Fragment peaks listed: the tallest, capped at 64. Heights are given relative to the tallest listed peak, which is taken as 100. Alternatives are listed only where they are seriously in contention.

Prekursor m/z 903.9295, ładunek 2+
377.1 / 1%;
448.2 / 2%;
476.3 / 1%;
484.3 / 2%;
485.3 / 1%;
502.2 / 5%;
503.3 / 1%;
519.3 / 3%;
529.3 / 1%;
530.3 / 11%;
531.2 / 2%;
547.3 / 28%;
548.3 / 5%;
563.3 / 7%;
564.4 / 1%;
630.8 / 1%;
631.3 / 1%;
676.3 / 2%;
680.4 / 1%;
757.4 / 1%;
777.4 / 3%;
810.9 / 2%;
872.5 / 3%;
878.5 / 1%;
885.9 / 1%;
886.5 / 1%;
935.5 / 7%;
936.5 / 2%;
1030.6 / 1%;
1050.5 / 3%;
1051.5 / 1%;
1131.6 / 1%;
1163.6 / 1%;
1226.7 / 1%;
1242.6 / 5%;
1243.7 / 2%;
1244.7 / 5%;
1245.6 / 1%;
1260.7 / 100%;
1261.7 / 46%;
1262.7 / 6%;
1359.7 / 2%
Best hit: ADFNVPLDGTTITDDGR, 0.99
Elemental formula: C76H119N21O30 | Monoisotopic mass: 1805.8432 Da | Error: +0.7 ppm | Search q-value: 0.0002 | Species: Bifidobacterium longum | Measured neutral mass: 1805.844 Da
Peaks accounted for: 448.2 b4, 519.3 a5, 530.3 b5-NH3, 531.2 b5-NH3 iso1, 547.3 b5, 548.3 b5 iso1, 563.3 y5, 564.4 y5 iso1, 676.3 y6, 777.4 y7, 872.5 b8, 935.5 y9, 936.5 y9 iso1, 1030.6 b10, 1050.5 y10, 1051.5 y10 iso1, 1131.6 b11, 1242.6 y12-H2O, 1244.7 b12, 1245.6 b12 iso1, 1260.7 y12, 1261.7 y12 iso1

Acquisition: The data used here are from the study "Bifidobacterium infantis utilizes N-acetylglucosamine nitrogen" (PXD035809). Species listed for the study: Bifidobacterium longum subsp. infantis and Bifidobacterium longum subsp. infantis ATCC 15697 = JCM 1222 = DSM 20088. Conditions of this sample: strain: ATCC 15697 (UMA 272); material: cells; medium: modified MRS with L-cysteine 0.03% only; time: mid-exponential phase. For digestion, trypsin was used. The peptides were measured on Orbitrap Fusion. Fragment masses are of low resolution, good to about 0.5 m/z.